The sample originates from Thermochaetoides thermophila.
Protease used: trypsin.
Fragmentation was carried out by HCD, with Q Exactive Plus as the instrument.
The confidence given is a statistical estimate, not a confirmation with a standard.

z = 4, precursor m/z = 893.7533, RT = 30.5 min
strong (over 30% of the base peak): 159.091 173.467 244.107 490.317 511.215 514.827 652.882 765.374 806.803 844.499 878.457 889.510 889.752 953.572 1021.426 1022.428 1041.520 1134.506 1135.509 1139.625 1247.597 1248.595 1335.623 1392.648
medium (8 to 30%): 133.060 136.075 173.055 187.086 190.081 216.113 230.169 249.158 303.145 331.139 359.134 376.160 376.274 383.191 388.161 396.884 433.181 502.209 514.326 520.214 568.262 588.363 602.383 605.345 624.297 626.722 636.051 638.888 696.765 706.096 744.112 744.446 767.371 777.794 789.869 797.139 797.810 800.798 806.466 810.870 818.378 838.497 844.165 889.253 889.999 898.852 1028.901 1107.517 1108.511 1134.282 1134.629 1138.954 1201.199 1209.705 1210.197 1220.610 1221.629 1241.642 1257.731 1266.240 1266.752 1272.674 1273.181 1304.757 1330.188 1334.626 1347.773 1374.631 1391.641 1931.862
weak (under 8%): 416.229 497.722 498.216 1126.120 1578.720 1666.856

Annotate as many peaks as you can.
y1 +K[TMT6plex]	376.274
y2 +N	490.317
y3 +D	605.345
y4 +C[Carbamidomethyl]	765.374
y4++	383.191
y5 +L	878.457
y6 +Y	1041.520
y8 +SL	1241.642
y12	1666.856
y15++ +PFK[TMT6plex]	1134.629
y17++ +FE	1272.674
y18++ +D	1330.188
b5++	514.827
b6++ +F	588.363
b7 +E	1304.757
b7++	652.882
b10++ +PFK[TMT6plex]	953.572
b10+++	636.051
b12+++ +PI	706.096
b13+++ +N	744.112
b14+++ +T	777.794
b15++ +S	1209.705
b15+++	806.803
b16++ +L	1266.240
b16+++	844.499
b17++ +Y	1347.773
b17+++	898.852
y15-NH3++	1126.120
b15-NH3++	1201.199
b16-NH3++	1257.731
precursor-H2O++++	889.253
int PFK[TMT6plex]	602.383
Y immonium	136.075
cleaved tag	230.169
b13+++ iso1	744.446
precursor-H2O++++ iso1	889.510
b15++ iso1	1210.197
b16++ iso1	1266.752
y17++ iso1	1273.181

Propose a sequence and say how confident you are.
[TMT6plex]-K[TMT6plex]VNIDFEPFK[TMT6plex]PINTSLYLC[Carbamidomethyl]DNK[TMT6plex]
Reliability: confident

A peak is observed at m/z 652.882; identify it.
m/z 652.882 is assigned as b7++, that is, the first 7 residues (KVNIDFE), charge 2+.